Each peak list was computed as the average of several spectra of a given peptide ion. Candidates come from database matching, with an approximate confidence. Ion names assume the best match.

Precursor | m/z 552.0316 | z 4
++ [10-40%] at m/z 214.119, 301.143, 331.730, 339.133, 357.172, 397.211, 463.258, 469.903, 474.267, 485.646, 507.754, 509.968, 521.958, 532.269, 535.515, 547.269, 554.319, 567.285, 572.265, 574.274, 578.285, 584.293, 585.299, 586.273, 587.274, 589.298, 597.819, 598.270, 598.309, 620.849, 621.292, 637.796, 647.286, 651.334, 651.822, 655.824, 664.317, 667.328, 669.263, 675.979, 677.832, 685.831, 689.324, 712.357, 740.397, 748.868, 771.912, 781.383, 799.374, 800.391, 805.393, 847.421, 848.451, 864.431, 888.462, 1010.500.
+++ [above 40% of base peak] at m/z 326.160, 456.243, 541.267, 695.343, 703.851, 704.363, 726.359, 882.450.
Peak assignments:
y4: 532.269
y5 +G: 589.298
y6 +H: 726.359
y8 +GV: 882.450
y9 +Q: 1010.500
y10²⁺ +A: 541.267
y11²⁺ +I: 597.819
y13²⁺ +PD: 703.851
b2 +VN: 214.119
b4 +IE: 456.243
b5 +Q: 584.293
b6 +Q: 712.357
b7 +S: 799.374
y5-NH3: 572.265
y8-H2O: 864.431
b5-NH3: 567.285
b6-NH3: 695.343
b7-H2O: 781.383
b15-NH3²⁺: 800.391
int. PDI: 326.160
int. NIE: 357.172
y13²⁺+i: 704.363
Possible sequences:
1. VNIEQQSPDIAQGVHGHFTK (99%)
Modified residues: none
Explained intensity: 49%
Bonds covered: 12 of 19
Order not shown by the fragments: V1-N2, I3-E4, P8-D9, G13-V14, H17-K20

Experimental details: The sample comes from Zea mays. Acquired with CID fragmentation.